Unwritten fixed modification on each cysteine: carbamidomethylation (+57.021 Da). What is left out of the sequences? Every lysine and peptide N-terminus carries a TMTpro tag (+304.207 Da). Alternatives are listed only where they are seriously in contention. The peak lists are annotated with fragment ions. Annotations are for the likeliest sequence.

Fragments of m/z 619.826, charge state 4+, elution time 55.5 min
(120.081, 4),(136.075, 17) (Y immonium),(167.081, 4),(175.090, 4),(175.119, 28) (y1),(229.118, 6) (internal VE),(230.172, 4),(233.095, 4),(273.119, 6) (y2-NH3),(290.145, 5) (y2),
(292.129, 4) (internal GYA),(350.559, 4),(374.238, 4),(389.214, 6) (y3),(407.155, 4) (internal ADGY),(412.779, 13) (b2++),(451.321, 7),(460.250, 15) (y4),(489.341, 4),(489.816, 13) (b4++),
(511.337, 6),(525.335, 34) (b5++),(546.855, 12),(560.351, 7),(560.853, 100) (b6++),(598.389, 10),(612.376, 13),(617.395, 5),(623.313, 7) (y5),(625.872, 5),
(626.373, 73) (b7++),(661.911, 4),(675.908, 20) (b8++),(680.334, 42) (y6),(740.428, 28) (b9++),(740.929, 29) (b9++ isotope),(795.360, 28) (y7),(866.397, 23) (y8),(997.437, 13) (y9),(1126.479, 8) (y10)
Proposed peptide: SKPGAAMVEMADGYAVDR
P(correct): 0.99
Modifications: only the fixed ones
Bond coverage: 15 of 17
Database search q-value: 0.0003
From protein: Heterogeneous nuclear ribonucleoprotein L (HNRNPL, P14866)
Position in protein: 417-434
Neutral mass: 2475.275 Da
Residues the ladder does not order: S1-K2, P3-G4

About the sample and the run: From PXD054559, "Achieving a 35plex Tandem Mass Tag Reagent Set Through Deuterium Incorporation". Species of origin: Homo sapiens. Experimental condition: material: cells. The proteins were cleaved with trypsin. Tandem mass spectra were obtained by HCD.